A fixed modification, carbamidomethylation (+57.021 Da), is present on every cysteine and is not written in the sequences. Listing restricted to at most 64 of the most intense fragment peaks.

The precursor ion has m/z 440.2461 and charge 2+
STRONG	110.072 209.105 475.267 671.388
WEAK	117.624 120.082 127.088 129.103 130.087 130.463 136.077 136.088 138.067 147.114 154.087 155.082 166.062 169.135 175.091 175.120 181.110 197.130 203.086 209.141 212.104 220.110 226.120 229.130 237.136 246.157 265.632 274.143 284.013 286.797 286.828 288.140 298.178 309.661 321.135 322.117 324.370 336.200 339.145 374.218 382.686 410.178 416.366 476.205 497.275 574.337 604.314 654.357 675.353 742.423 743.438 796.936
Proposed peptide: HAPVTQAR 99%
PTMs: none
Calculated mass: 878.4722 Da
Mass error: +6.1 ppm
Backbone bonds with an ion: 7 of 7
Protein: Vasorin (VASN, Q6EMK4)
Residues: 563-570
Taxon: Homo sapiens
Precursor neutral mass: 878.478 Da
Stretches of unproven order: none
Fragment annotation:
  110.072 immonium H
  169.135 int. PV-CO
  175.120 y1
  181.110 a2
  197.130 int. PV
  209.105 b2
  229.130 y2-NH3
  246.157 y2
  298.178 int. PVT
  336.200 y6^2+
  374.218 y3
  475.267 y4
  497.275 int. PVTQA
  574.337 y5
  654.357 y6-NH3
  671.388 y6
  742.423 y7

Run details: The sample was taken from Homo sapiens. For these spectra the fragmentation method was HCD.